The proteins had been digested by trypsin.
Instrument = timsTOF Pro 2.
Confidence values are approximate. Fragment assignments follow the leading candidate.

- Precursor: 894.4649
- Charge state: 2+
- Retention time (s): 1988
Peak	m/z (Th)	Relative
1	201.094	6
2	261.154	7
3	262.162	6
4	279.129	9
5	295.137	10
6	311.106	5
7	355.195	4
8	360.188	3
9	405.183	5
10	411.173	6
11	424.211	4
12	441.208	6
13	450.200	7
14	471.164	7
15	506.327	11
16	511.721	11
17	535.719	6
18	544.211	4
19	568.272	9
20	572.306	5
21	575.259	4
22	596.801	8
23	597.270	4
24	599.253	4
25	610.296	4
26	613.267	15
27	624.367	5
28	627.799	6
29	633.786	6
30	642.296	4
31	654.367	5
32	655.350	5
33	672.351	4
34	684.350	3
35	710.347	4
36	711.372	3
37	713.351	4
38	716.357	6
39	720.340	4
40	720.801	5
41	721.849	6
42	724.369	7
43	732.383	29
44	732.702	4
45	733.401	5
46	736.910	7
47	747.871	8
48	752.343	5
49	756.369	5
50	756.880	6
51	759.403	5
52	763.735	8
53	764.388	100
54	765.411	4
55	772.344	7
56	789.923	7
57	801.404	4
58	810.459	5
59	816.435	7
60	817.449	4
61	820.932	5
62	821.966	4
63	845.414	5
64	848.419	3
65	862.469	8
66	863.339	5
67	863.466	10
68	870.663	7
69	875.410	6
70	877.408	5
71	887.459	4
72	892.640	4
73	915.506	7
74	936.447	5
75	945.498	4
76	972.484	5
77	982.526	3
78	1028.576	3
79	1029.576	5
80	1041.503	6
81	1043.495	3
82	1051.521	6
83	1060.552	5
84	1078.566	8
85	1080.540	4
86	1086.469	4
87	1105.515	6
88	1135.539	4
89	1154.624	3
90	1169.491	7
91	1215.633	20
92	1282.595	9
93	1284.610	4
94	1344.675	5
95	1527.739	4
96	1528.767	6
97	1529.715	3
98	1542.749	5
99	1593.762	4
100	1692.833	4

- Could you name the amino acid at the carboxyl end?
  K, that is, lysine.

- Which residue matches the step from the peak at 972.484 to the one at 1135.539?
  Gap: 163.055 | Match: tyrosine (Y) | Residue mass: 163.063

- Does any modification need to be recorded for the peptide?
  Yes, this peptide carries oxidation on M10.

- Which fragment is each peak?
  y12(2+) 764.39 | y9 1215.63 | y4 506.33 | b10 1282.60 | b9(2+) 568.27 | p-CH4SO(2+) 862.47 | y8 1078.57 | y6 816.44 | y7 915.51 | b12 1542.75 | y13(2+) 820.93 | b8 972.48 | y12 1527.74 | y10(2+) 672.35 | b9 1135.54

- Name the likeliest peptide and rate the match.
  FIPSQHYVYM(ox)FLVK (99%)

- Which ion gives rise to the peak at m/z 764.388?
  The peak at m/z 764.388 comes from y12(2+), that is, the last 12 residues (PSQHYVYMFLVK), charge 2+.